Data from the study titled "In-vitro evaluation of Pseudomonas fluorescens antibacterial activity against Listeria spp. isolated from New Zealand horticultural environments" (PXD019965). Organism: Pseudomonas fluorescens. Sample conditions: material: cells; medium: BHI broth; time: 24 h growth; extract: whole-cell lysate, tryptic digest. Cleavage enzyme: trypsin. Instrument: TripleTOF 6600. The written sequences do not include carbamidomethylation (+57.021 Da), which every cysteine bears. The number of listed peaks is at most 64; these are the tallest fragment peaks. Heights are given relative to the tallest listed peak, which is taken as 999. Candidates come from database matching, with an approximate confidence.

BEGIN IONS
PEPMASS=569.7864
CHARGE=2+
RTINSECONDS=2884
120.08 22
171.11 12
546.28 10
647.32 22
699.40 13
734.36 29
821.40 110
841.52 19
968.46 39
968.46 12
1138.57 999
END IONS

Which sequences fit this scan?
GLFSSTAHYR, very high, 99%

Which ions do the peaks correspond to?
1138.57 prec, 821.40 y7, 968.46 y8, 734.36 y6, 647.32 y5, 120.08 Imm-F, 171.11 b2, 546.28 y4

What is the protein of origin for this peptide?
YdgA family protein (U0037_00735, A0ACD4XTJ8), residues 66 to 75; the same sequence is also encoded elsewhere (other genes: 3).

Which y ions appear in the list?
y4, y5, y6, y7 and y8.

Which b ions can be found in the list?
b2.